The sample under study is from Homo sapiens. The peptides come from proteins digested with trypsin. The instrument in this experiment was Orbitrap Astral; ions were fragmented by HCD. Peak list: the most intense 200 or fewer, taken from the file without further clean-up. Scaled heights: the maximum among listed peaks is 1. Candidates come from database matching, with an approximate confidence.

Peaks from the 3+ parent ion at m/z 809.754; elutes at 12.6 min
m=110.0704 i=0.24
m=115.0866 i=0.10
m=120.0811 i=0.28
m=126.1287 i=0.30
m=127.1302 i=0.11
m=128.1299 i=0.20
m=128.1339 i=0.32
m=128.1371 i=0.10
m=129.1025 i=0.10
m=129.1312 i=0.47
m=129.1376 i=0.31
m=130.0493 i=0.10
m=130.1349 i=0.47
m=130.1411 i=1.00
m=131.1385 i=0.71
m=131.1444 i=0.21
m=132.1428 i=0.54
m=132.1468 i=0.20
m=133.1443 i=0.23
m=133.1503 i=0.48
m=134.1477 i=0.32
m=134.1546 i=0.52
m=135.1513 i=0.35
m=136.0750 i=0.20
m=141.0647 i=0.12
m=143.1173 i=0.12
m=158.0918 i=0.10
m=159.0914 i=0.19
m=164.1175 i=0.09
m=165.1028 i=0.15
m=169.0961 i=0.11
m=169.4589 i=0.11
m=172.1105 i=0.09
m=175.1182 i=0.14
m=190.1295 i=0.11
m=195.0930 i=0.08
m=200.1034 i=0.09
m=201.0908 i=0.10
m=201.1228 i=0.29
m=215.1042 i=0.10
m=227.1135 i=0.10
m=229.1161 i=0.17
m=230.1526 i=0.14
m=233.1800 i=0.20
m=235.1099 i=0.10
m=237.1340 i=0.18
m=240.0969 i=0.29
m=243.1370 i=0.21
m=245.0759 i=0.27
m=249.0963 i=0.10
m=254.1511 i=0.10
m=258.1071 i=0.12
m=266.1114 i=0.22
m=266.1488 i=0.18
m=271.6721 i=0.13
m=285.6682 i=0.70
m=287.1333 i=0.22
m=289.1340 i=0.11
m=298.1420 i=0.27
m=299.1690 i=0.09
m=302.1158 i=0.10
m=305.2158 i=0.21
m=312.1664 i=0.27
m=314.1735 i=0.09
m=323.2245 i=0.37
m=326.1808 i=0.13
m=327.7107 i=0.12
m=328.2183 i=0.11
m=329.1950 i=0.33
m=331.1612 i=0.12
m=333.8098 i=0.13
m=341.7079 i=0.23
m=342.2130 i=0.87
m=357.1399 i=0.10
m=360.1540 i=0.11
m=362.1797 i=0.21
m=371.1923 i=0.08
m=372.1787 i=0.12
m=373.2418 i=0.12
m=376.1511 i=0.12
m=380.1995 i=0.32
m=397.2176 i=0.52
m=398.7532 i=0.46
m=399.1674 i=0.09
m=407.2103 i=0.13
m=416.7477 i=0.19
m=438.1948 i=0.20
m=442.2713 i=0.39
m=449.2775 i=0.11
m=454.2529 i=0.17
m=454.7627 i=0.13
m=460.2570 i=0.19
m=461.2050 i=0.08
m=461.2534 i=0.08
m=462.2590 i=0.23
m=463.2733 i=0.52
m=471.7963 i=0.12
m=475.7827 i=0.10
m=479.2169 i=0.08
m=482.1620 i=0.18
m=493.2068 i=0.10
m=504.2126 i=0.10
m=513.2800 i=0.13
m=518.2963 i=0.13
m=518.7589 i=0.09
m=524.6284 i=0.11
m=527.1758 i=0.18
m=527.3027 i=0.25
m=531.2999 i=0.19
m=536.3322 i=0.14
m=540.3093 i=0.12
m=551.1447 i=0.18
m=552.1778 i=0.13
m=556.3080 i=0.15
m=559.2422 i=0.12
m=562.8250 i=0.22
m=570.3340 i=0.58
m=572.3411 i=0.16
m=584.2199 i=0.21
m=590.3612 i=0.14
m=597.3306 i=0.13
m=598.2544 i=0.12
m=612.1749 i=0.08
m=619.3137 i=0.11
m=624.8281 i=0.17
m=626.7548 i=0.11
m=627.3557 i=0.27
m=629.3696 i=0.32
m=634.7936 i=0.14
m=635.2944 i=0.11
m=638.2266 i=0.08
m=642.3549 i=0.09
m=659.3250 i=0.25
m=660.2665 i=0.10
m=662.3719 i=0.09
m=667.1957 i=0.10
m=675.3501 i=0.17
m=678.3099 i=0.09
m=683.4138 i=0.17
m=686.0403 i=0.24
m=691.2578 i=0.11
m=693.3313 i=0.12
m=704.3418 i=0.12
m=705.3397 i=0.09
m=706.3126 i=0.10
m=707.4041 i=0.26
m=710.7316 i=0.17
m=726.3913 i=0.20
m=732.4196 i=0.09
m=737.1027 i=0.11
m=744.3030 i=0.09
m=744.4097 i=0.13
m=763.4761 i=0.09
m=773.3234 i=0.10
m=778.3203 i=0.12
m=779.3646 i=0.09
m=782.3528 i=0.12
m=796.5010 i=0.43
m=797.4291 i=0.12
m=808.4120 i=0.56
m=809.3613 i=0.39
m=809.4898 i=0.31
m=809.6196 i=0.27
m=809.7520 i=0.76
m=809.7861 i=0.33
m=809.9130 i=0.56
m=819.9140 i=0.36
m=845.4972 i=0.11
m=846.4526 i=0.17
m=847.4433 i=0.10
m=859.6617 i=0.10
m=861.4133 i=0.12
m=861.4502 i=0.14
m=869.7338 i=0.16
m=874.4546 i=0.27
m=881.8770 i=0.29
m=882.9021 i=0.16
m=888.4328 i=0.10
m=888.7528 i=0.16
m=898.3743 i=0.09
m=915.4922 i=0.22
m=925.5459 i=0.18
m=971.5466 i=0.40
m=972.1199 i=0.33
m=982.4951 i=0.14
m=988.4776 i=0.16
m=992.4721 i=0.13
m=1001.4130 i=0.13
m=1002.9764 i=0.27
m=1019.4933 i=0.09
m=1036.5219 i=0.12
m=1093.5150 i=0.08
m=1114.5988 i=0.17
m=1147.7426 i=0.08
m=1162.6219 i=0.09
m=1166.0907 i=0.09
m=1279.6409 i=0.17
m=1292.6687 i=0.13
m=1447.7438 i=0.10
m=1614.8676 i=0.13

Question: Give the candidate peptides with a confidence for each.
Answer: [+304.2071]-HQILEQAVEDYAETVHQL - 0.99

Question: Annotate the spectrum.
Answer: 110.0704 = Imm-H | 126.1287 = reporter | 127.1302 = reporter | 128.1299 = reporter | 128.1339 = reporter | 128.1371 = reporter | 129.1312 = reporter | 129.1376 = reporter | 130.1349 = reporter | 130.1411 = reporter | 131.1385 = reporter | 131.1444 = reporter | 132.1428 = reporter | 132.1468 = reporter | 133.1443 = reporter | 133.1503 = reporter | 134.1477 = reporter | 134.1546 = reporter | 135.1513 = reporter | 136.0750 = Imm-Y | 243.1370 = y2-17 | 285.6682 = b2^2 | 299.1690 = y5^2 | 305.2158 = tag ion | 342.2130 = b3^2 | 371.1923 = internal LEQ | 380.1995 = y3-17 | 397.2176 = y3 | 398.7532 = b4^2 | 442.2713 = b1 | 454.7627 = b5-17^2 | 463.2733 = b5^2 | 518.2963 = b6-18^2 | 527.3027 = b6^2 | 562.8250 = b7^2 | 570.3340 = b2 | 597.3306 = y5 | 683.4138 = b3 | 726.3913 = y6 | 796.5010 = b4 | 797.4291 = y7 | 809.7520 = prec^3 | 925.5459 = b5